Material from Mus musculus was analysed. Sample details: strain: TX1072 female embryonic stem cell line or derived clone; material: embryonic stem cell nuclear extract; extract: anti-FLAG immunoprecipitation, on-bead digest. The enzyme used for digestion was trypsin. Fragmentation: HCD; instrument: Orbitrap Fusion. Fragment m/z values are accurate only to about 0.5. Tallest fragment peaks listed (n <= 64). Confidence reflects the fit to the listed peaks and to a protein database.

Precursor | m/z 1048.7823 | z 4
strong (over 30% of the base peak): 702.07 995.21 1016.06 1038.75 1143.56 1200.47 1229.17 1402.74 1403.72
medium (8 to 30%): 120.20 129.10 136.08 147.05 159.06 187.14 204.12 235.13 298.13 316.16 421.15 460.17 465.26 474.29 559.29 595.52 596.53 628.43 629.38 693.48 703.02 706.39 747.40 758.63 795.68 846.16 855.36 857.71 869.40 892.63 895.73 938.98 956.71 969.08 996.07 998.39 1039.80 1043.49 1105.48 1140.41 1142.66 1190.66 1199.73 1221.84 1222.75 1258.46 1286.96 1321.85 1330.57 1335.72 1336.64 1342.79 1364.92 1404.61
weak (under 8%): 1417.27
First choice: VSFSSSGLNSLEGEINKGPNVSGLQCAIPDLENQKLNFGK via the M+1 peak [medium]; or VSFSSSGLNSLEGEINKGPNVSGLQ[Deamidated]CAIPDLENQKLNFGK [very low]
Deamidation and a 13C precursor both add about 1 Da.
Marked peaks, taking the likeliest candidate:
ion	m/z
y1	147.05
y2	204.12
y4	465.26
y6	706.39
y10	1190.66
y12	1402.74
y12^2	702.07
y13^2	758.63
y23^2	1221.84
y24^3	857.71
y25^2	1342.79
y25^3	895.73
y28^3	995.21
y37^3	1286.96
y39^3	1364.92
b2	187.14
b4	421.15
y1-H2O	129.10
b3-H2O	316.16
b8-H2O	747.40
a2	159.06
imm(F)	120.20
y12 isotope	1403.72